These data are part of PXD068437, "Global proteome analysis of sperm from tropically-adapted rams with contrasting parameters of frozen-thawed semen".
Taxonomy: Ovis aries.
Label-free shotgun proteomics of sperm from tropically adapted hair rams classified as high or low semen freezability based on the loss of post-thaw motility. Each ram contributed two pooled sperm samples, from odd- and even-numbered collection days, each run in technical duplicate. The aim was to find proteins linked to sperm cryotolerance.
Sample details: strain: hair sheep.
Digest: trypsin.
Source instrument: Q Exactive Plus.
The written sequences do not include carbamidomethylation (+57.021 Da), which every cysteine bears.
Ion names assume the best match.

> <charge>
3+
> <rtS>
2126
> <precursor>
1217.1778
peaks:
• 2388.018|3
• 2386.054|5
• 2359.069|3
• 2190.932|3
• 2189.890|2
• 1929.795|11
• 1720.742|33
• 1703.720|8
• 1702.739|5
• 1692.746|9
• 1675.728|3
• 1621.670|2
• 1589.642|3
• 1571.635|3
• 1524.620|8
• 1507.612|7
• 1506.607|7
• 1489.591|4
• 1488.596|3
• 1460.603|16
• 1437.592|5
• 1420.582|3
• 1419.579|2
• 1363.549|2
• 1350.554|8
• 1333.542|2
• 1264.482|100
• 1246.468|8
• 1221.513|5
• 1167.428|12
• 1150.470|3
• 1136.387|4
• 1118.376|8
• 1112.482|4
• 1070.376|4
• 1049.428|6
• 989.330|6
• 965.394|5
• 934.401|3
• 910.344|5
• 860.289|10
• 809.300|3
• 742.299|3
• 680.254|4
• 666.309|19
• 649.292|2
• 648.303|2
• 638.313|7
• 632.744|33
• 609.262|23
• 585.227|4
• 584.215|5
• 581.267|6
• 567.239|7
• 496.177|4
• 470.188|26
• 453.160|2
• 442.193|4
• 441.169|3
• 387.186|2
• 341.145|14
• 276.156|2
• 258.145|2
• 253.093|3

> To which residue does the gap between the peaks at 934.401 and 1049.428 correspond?
Here the gap is 115.027, a match for aspartate (D) with its residue mass of 115.027.

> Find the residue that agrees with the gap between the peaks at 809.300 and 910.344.
With a residue mass of 101.048, threonine (T) matches the gap of 101.044.

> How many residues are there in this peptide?
The peptide is 32 residues long.

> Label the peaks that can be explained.
y2 276.156, y5 680.254, y6 809.300, y7 910.344, y8 1070.376, y9 1167.428, y9 2+ 584.215, y10 1264.482, y10 2+ 632.744, y11 1363.549, y12 1460.603, y13 1589.642, y16 1929.795, y16 2+ 965.394, b2 253.093, b4 496.177, b5 609.262, b8 934.401, b9 1049.428, b10 1150.470, b11 1221.513, b12 1350.554, b13 1437.592, b14 1524.620, b15 1621.670, b16 1720.742, b22 2386.054, y2-H2O 258.145, y3-H2O 387.186, y10-H2O 1246.468, y13-H2O 1571.635, b13-H2O 1419.579, b14-H2O 1506.607, b16-H2O 1702.739, b16-NH3 1703.720, a5 581.267, a16 1692.746, internal PQD 341.145, internal PNND 441.169, internal PQDE 470.188, internal PQDEP 567.239, internal PVPQDE 666.309, b13-H2O iso1 1420.582, b14-H2O iso1 1507.612

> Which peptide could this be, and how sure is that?
HDENLPNNDTAESSPVPQDEPVPPCTECDEEK (prob. 0.99)

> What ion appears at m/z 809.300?
m/z 809.300 is y6: the last 6 residues (ECDEEK), charge 1+.

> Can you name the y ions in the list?
y2, y5, y6, y7, y8, y9, y10, y11, y12, y13 and y16.

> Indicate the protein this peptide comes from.
Leucine zipper protein 2 (LUZP2, A0AC11CNN8), residues 299 to 330.

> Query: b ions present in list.
b2, b4, b5, b8, b9, b10, b11, b12, b13, b14, b15, b16 and b22.